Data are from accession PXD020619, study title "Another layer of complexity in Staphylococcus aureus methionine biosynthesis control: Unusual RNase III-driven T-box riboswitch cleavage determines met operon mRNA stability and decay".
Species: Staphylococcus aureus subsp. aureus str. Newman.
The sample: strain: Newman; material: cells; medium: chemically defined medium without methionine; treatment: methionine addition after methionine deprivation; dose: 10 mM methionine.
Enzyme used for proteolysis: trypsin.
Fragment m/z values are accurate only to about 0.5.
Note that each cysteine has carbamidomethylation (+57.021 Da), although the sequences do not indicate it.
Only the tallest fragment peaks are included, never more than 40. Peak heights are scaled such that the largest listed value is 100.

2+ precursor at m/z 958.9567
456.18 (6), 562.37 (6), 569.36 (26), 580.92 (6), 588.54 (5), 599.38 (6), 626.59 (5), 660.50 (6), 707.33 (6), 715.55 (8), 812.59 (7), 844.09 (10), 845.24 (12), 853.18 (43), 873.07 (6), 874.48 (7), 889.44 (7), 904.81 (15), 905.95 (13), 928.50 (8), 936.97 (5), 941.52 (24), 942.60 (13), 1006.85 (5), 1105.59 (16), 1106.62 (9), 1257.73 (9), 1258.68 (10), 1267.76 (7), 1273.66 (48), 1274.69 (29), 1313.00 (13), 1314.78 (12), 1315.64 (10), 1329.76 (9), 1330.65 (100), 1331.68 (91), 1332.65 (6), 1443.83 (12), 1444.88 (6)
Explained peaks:
m/z 889.44: y7+
m/z 1105.59: y9+
m/z 1273.66: y11+
m/z 1330.65: y12+
m/z 1443.83: y13+
m/z 853.18: y15++
m/z 812.59: b8+
m/z 844.09: y15-H2O++
m/z 456.18: b4-H2O+
m/z 569.36: b5-H2O+
m/z 626.59: b6-H2O+
m/z 1106.62: y9+ isotope
m/z 1274.69: y11+ isotope
m/z 1331.68: y12+ isotope
m/z 1444.88: y13+ isotope
Rank 1: IVCTIGPASESEEM(ox)IEK(+8)
Estimated confidence: high, 90%
Monoisotopic mass: 1915.8998 Da; Bonds covered: 6 of 16; Species: Staphylococcus aureus; Neutral mass: 1915.899 Da; Order taken from the database: I1-V2, C3-T4, P7-A8, S9-E10, S11-K17